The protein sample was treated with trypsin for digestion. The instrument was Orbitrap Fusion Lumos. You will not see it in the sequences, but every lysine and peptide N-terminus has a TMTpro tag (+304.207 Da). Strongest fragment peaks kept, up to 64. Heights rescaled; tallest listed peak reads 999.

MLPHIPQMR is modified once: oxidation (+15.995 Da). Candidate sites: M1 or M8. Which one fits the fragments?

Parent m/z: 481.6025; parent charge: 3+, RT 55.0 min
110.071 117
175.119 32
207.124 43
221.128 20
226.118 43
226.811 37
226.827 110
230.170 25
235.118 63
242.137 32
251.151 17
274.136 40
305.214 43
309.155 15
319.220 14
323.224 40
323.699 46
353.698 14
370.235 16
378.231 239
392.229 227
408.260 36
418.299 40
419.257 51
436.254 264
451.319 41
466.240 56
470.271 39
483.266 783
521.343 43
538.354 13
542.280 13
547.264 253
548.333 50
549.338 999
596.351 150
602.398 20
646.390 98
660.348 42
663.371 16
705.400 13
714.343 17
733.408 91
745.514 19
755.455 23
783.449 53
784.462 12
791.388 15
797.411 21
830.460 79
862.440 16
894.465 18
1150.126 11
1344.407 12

The modified site is M8, giving MLPHIPQM[+15.9949]R. The ions b1 at 436.254, y4 at 547.264 and b2 at 549.338 fit M8 and not M1.

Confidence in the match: confident
Matched peaks: 110.07 imm H; 175.12 y1; 207.12 internal PH-CO; 226.12 internal PQ; 235.12 internal PH; 242.14 y4-CH4SO²⁺; 251.15 internal HI; 274.14 y4²⁺; 305.21 tag ion; 392.23 b4²⁺; 408.26 a1; 436.25 b1; 483.27 y4-CH4SO; 521.34 a2; 547.26 y4; 549.34 b2; 596.35 y5-CH4SO; 646.39 b3; 660.35 y5; 733.41 y6-CH4SO; 755.46 a4; 783.45 b4; 797.41 y6; 830.46 y7-CH4SO; 894.47 y7